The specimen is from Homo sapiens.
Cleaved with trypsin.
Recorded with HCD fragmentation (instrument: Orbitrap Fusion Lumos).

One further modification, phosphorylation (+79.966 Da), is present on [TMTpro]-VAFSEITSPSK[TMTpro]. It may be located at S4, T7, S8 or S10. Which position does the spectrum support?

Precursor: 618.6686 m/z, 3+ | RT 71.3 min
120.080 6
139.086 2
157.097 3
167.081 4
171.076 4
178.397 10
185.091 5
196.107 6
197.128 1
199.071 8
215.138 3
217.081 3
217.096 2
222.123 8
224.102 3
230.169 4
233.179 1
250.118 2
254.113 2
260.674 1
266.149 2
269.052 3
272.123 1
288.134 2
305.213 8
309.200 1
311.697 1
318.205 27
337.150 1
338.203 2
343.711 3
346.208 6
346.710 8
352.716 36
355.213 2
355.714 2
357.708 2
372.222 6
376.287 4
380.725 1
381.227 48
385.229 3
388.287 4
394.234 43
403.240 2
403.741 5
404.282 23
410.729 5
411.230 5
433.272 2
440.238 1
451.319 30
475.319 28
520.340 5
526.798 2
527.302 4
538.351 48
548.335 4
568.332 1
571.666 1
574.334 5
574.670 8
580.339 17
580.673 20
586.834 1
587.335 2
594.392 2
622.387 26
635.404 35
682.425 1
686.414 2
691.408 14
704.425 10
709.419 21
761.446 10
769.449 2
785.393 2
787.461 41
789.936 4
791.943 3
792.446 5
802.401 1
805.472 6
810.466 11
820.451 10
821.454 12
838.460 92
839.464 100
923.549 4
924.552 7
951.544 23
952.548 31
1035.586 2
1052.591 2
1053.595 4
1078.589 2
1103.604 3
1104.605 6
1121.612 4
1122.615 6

The modification is on S8: [TMTpro]-VAFSEITS[Phospho]PSK[TMTpro]. ion(s): y4 at 802.401 and b7 at 1052.591 | fits: S8 | does not fit: T7. Checked against y3²⁺ at 318.205, y2 at 538.351 and y3 at 635.404: S8 fits, no fit for S10. ion(s): b4 at 709.419, b5 at 838.460 and b6 at 951.544 | fits: S8 | does not fit: S4.

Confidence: 0.99
Labelled peaks: imm(F) at 120.080; int PS-CO at 157.097; int PS-H2O at 167.081; int PS at 185.091; int IT-H2O at 197.128; int SE-H2O at 199.071; int IT at 215.138; int SE at 217.081; y2-H2O²⁺ at 260.674; int TS[Phospho] at 269.052; intact tag at 305.213; y3-H2O²⁺ at 309.200; y3²⁺ at 318.205; y4-H3PO4²⁺ at 352.716; a1 at 376.287; y5-H3PO4²⁺ at 403.240; b1 at 404.282; y1 at 451.319; b2 at 475.319; y2-H2O at 520.340; y2 at 538.351; a3 at 594.392; b3 at 622.387; y3 at 635.404; b4-H2O at 691.408; y4-H3PO4 at 704.425; b4 at 709.419; y4 at 802.401; y5-H3PO4 at 805.472; a5 at 810.466; b5-H2O at 820.451; b5 at 838.460; a6 at 923.549; b6 at 951.544; b7 at 1052.591; b8-H3PO4 at 1121.612